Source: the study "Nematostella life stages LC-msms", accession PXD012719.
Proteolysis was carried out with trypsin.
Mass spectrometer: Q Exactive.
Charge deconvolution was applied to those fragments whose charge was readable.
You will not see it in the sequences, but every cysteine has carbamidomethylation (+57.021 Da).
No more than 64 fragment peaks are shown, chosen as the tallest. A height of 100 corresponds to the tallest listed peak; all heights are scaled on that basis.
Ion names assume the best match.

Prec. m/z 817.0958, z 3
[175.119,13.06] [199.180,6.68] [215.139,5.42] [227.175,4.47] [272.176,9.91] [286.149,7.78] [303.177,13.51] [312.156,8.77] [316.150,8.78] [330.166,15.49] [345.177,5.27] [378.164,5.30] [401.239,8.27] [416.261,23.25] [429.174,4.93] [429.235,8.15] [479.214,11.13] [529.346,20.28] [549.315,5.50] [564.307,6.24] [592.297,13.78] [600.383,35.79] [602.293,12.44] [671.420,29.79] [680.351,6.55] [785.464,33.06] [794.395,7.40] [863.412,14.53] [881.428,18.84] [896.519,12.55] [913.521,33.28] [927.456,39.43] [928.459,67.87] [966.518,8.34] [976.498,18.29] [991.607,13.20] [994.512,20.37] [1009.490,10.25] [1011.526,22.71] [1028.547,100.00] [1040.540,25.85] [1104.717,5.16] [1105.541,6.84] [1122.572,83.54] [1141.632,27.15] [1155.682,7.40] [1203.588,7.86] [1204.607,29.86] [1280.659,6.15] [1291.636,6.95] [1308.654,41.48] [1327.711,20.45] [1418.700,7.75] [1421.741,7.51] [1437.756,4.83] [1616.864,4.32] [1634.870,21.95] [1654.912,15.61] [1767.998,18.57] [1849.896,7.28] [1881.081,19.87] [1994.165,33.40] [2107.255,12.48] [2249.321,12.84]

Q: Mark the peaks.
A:
175.119: y1
303.177: y2
416.261: y3
529.346: y4
600.383: y5
671.420: y6
785.464: y7
913.521: y8
1028.547: y9
1141.632: y10
1327.711: y11
227.175: b2
549.315: b5
680.351: b6
794.395: b7
881.428: b8
994.512: b9
1122.572: b10
1308.654: b11
1421.741: b12
1849.896: b16
286.149: y2-NH3
1011.526: y9-NH3
1437.756: y12-H2O
863.412: b8-H2O
976.498: b9-H2O
1105.541: b10-NH3
1291.636: b11-NH3
199.180: a2
966.518: a9
1280.659: a11
429.174: int DQNA

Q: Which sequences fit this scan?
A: ILNAHMNSLQWIDQNAALLQR
Assignment confidence: 99%
Competing matches: n/a